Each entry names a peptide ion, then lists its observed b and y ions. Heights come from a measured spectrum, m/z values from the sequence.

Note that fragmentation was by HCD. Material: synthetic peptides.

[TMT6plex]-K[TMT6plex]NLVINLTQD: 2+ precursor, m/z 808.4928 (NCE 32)
picco 134.045: 1 (y1+)
picco 262.103: 11 (y2+)
picco 363.151: 9 (y3+)
picco 476.235: 1 (y4+)
picco 513.857: 37 (b5++)
picco 570.879: 100 (b6++)
picco 587.428: 4 (b1+)
picco 627.421: 40 (b7++)
picco 677.945: 23 (b8++)
picco 701.471: 3 (b2+)
picco 741.974: 5 (b9++)
picco 814.555: 7 (b3+)
picco 913.624: 11 (b4+)
picco 1026.708: 7 (b5+)
picco 1140.750: 9 (b6+)
picco 1253.835: 4 (b7+)
picco 1354.882: 2 (b8+)

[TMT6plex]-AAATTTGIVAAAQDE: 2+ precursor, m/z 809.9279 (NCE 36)
picco 148.060: 13 (y1+)
picco 263.087: 8 (y2+)
picco 301.207: 6 (b1+)
picco 372.244: 8 (b2+)
picco 391.146: 8 (y3+)
picco 443.282: 14 (b3+)
picco 462.183: 3 (y4+)
picco 544.329: 16 (b4+)
picco 645.377: 13 (b5+)
picco 746.425: 15 (b6+)
picco 803.446: 100 (b7+)
picco 916.530: 56 (b8+)
picco 1015.599: 21 (b9+)
picco 1086.636: 17 (b10+)
picco 1157.673: 7 (b11+)

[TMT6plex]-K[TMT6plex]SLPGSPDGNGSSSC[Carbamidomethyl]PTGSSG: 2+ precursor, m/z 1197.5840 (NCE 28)
picco 505.225: 100 (y6+)
picco 587.428: 17 (b1+)
picco 665.256: 27 (y7+)
picco 674.460: 9 (b2+)
picco 752.288: 5 (y8+)
picco 778.428: 5 (b12++)
picco 787.544: 83 (b3+)
picco 821.944: 8 (b13++)
picco 839.320: 6 (y9+)
picco 865.460: 11 (b14++)
picco 941.618: 10 (b5+)
picco 945.475: 57 (b15++)
picco 983.373: 9 (y11+)
picco 1028.651: 42 (b6+)
picco 1044.525: 48 (b17++)
picco 1073.036: 21 (b18++)
picco 1116.552: 41 (b19++)
picco 1154.438: 34 (y13+)
picco 1160.068: 29 (b20++)
picco 1240.730: 60 (b8+)
picco 1366.518: 18 (y15+)
picco 1607.624: 15 (y18+)
picco 1729.912: 3 (b14+)

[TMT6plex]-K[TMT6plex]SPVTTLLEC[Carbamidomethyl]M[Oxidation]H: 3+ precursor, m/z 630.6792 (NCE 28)
picco 156.077: 100 (y1+)
picco 294.218: 5 (b1++)
picco 303.112: 11 (y2+)
picco 337.734: 11 (b2++)
picco 435.794: 18 (b4++)
picco 463.143: 10 (y3+)
picco 486.318: 14 (b5++)
picco 536.842: 34 (b6++)
picco 587.428: 3 (b1+)
picco 592.185: 4 (y4+)
picco 593.384: 70 (b7++)
picco 649.926: 48 (b8++)
picco 674.460: 2 (b2+)
picco 705.269: 4 (y5+)
picco 714.447: 50 (b9++)
picco 794.463: 19 (b10++)
picco 867.980: 12 (b11++)
picco 870.581: 1 (b4+)
picco 971.629: 1 (b5+)
picco 1020.449: 1 (y8+)
picco 1072.677: 1 (b6+)
picco 1185.761: 1 (b7+)

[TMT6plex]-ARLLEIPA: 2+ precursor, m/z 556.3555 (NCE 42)
picco 187.108: 100 (y2+)
picco 301.207: 4 (b1+)
picco 342.242: 10 (b4++)
picco 406.763: 95 (b5++)
picco 457.308: 12 (b2+)
picco 463.305: 7 (b6++)
picco 570.393: 4 (b3+)
picco 655.403: 5 (y6+)
picco 683.477: 8 (b4+)
picco 812.519: 61 (b5+)
picco 925.603: 4 (b6+)

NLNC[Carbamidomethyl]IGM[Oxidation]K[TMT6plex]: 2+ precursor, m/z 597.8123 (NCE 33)
picco 228.134: 33 (b2+)
picco 342.177: 12 (b3+)
picco 376.276: 37 (y1+)
picco 427.227: 6 (y5++)
picco 484.249: 6 (y6++)
picco 502.208: 11 (b4+)
picco 523.311: 9 (y2+)
picco 580.333: 100 (y3+)
picco 615.292: 3 (b5+)
picco 693.417: 28 (y4+)
picco 853.447: 15 (y5+)
picco 967.490: 13 (y6+)

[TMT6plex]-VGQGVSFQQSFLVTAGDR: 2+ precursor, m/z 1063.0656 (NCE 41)
picco 175.119: 100 (y1+)
picco 329.239: 53 (b1+)
picco 347.167: 13 (y3+)
picco 386.260: 39 (b2+)
picco 418.204: 18 (y4+)
picco 514.319: 45 (b3+)
picco 519.252: 30 (y5+)
picco 571.340: 52 (b4+)
picco 618.321: 12 (y6+)
picco 670.409: 48 (b5+)
picco 731.405: 9 (y7+)
picco 757.441: 33 (b6+)
picco 878.473: 6 (y8+)
picco 904.509: 22 (b7+)
picco 965.505: 11 (y9+)
picco 1093.564: 6 (y10+)
picco 1160.626: 6 (b9+)
picco 1247.658: 8 (b10+)
picco 1455.723: 8 (y13+)

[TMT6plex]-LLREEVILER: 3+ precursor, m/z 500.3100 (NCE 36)
picco 175.119: 100 (y1+)
picco 265.668: 2 (y4++)
picco 304.162: 12 (y2+)
picco 306.723: 22 (b3++)
picco 343.254: 23 (b1+)
picco 371.245: 10 (b4++)
picco 417.246: 44 (y3+)
picco 435.766: 58 (b5++)
picco 456.338: 26 (b2+)
picco 485.300: 52 (b6++)
picco 522.296: 4 (y8++)
picco 530.330: 63 (y4+)
picco 541.842: 90 (b7++)
picco 578.838: 17 (y9++)
picco 598.384: 59 (b8++)
picco 629.398: 45 (y5+)
picco 662.906: 71 (b9++)
picco 758.441: 24 (y6+)
picco 870.525: 5 (b5+)
picco 887.483: 21 (y7+)
picco 969.593: 10 (b6+)
picco 1082.677: 11 (b7+)
picco 1195.761: 1 (b8+)

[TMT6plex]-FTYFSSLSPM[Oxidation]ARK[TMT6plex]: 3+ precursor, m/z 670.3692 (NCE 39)
picco 266.692: 11 (y2++)
picco 302.211: 54 (y3++)
picco 376.276: 93 (y1+)
picco 377.239: 99 (b1+)
picco 424.255: 7 (y5++)
picco 478.286: 67 (b2+)
picco 532.377: 2 (y2+)
picco 603.414: 7 (y3+)
picco 611.345: 8 (y9++)
picco 641.350: 100 (b3+)
picco 788.418: 43 (b4+)
picco 816.935: 8 (y12++)
picco 875.450: 32 (b5+)
picco 962.482: 46 (b6+)
picco 1075.566: 15 (b7+)
picco 1162.598: 15 (b8+)

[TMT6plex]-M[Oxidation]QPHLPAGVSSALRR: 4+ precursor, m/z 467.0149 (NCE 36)
picco 175.119: 24 (y1+)
picco 338.533: 4 (y10+++)
picco 345.206: 3 (y6++)
picco 370.192: 24 (b4++)
picco 377.206: 5 (b1+)
picco 394.741: 3 (y7++)
picco 423.251: 8 (y8++)
picco 426.734: 3 (b5++)
picco 454.265: 2 (y13+++)
picco 458.770: 15 (y9++)
picco 505.264: 24 (b2+)
picco 507.296: 100 (y10++)
picco 539.289: 3 (b8++)
picco 563.838: 13 (y11++)
picco 602.373: 2 (y5+)
picco 632.368: 2 (y12++)
picco 680.894: 2 (y13++)
picco 689.405: 7 (y6+)
picco 739.376: 6 (b4+)
picco 788.474: 3 (y7+)
picco 845.495: 3 (y8+)
picco 852.460: 1 (b5+)
picco 916.532: 3 (y9+)
picco 1013.585: 1 (y10+)

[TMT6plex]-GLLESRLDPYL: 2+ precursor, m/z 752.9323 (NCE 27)
picco 392.218: 4 (y3+)
picco 400.276: 1 (b2+)
picco 557.327: 100 (b8++)
picco 642.402: 3 (b4+)
picco 687.385: 3 (b10++)
picco 863.462: 2 (y7+)
picco 1113.646: 1 (b8+)

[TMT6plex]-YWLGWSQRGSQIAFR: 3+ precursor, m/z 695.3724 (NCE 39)
picco 175.119: 100 (y1+)
picco 322.187: 13 (y2+)
picco 393.234: 69 (b1+)
picco 467.764: 3 (y8++)
picco 506.309: 14 (y4+)
picco 531.794: 8 (y9++)
picco 575.310: 4 (y10++)
picco 579.313: 46 (b2+)
picco 634.367: 9 (y5+)
picco 653.848: 8 (b8++)
picco 668.349: 7 (y11++)
picco 682.359: 3 (b9++)
picco 692.397: 30 (b3+)
picco 696.860: 22 (y12++)
picco 721.399: 11 (y6+)
picco 725.875: 11 (b10++)
picco 749.418: 58 (b4+)
picco 753.402: 18 (y13++)
picco 778.421: 52 (y7+)
picco 789.904: 62 (b11++)
picco 846.446: 46 (b12++)
picco 881.965: 23 (b13++)
picco 935.498: 12 (b5+)
picco 955.499: 15 (b14++)
picco 1022.530: 6 (b6+)